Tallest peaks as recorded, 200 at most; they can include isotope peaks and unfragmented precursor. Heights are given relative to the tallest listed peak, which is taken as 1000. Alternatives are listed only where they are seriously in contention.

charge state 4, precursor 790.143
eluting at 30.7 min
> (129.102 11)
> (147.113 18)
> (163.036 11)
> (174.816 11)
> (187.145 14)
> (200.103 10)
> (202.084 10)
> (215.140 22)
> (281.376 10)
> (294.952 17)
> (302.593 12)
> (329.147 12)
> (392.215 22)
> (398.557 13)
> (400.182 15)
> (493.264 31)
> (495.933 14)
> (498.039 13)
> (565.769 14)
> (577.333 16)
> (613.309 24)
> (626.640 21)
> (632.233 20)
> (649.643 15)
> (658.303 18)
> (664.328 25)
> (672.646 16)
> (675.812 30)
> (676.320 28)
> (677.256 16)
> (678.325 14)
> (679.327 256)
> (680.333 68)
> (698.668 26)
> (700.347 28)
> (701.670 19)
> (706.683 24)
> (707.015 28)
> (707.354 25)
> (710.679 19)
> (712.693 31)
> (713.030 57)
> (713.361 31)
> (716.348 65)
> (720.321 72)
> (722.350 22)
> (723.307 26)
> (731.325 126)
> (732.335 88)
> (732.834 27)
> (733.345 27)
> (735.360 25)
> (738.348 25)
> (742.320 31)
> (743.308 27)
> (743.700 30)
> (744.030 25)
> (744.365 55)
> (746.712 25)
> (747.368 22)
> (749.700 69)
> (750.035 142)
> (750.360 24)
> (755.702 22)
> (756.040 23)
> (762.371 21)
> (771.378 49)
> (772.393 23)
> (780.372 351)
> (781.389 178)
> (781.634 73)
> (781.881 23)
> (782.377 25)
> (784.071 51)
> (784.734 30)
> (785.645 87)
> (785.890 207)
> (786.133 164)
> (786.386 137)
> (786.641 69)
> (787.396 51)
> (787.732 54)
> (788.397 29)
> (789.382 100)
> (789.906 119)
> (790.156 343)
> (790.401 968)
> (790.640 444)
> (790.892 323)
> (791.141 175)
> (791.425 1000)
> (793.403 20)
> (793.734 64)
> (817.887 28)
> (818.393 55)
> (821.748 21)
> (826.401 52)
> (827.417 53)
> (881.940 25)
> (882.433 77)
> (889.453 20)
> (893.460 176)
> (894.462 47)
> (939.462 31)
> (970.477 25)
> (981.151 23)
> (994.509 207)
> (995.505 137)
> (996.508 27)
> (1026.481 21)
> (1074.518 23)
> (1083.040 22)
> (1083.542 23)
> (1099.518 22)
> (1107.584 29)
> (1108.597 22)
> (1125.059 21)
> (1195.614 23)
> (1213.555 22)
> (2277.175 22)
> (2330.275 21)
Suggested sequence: RAQQESAQAENHLNGKNSSLTLTGETSSAK - high
PTMs: none | Molecular formula: C127H213N43O51 | Monoisotopic mass: 3156.5396 Da | Matched intensity: 25% | Cleavages seen: 17 of 29 | From protein: Intraflagellar transport protein 43 homolog (IFT43, Q96FT9) | Residues: 25-54 | Species: Homo sapiens | Precursor neutral mass: 3156.543 Da
Assigned peaks:
  129.102 y1-H2O
  147.113 y1
  187.145 internal-LT-CO
  200.103 internal-AQ
  202.084 internal-NS
  215.140 internal-LT
  329.147 internal-QAE
  392.215 y4
  400.182 internal-AQAE
  493.264 y5
  613.309 b5
  675.812 b12++
  676.320 b12++ isotope
  679.327 y7
  680.333 y7 isotope
  700.347 b6
  755.702 b21+++
  756.040 b21+++ isotope
  762.371 y8-H2O
  771.378 b7
  780.372 y8
  785.645 precursor-H2O++++
  785.890 precursor-NH3++++
  793.403 b22+++
  817.887 b15++
  818.393 b15++ isotope
  881.940 b16++
  893.460 y9
  894.462 y9 isotope
  970.477 b9
  994.509 y10
  995.505 y10 isotope
  996.508 y10 2nd isotope
  1099.518 b10
  1107.584 y11
  1213.555 b11

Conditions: The analysed material came from Homo sapiens. Peptides were generated by digestion with trypsin. Tandem mass spectra were obtained by HCD.